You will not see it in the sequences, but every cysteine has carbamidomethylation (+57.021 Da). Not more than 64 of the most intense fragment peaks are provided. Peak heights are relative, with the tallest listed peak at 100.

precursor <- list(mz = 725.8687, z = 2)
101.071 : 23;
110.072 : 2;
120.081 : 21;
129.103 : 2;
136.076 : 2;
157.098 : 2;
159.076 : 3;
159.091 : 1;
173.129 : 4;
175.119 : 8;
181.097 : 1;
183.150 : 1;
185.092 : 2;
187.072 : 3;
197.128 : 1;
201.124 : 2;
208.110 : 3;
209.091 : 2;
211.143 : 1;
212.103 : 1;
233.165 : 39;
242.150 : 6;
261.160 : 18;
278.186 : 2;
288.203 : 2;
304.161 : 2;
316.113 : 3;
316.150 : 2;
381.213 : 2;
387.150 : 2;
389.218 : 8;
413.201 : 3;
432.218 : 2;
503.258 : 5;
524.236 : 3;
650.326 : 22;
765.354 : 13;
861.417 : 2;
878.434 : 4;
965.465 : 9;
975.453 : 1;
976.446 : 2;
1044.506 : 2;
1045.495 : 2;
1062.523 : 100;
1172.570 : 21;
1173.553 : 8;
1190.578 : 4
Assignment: FLQPSLDFAQER (0.99)
Chemical formula: C66H99N17O20
Calculated mass: 1449.7252 Da
Error: -1.6 ppm
Explained intensity: 89%
Bonds covered: 10 of 11
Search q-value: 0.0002
Protein match: Argininosuccinate synthase (BJF96_g8571, A0A2J8D106)
Protein positions: 332-343
Protein's organism: Verticillium dahliae
Order taken from the database: F1-L2
Fragment assignments:
- Imm-Q, 101.071
- Imm-F, 120.081
- int(PS-CO), 157.098
- int(SL-CO), 173.129
- y1, 175.119
- int(PS), 185.092
- int(SL), 201.124
- a2, 233.165
- int(LQ), 242.150
- b2, 261.160
- y2, 304.161
- int(SLD), 316.150
- b3, 389.218
- int(PSLD), 413.201
- y3, 432.218
- y4, 503.258
- y5, 650.326
- y6, 765.354
- y7-NH3, 861.417
- y7, 878.434
- y8, 965.465
- y9-H2O, 1044.506
- y9-NH3, 1045.495
- y9, 1062.523
- y10-H2O, 1172.570
- y10-NH3, 1173.553
- y10, 1190.578

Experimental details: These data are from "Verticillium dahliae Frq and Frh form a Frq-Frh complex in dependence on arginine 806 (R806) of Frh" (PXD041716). Sample species: Verticillium dahliae JR2. Recorded for this sample: strain: JR2; material: mycelium; medium: simulated xylem medium; time: 2 days; extract: GFP pull-down eluate. Protein digestion was performed with trypsin. The experiment used Q Exactive HF as its mass spectrometer. Fragment peaks have been charge-reduced to 1+ wherever their charge could be determined.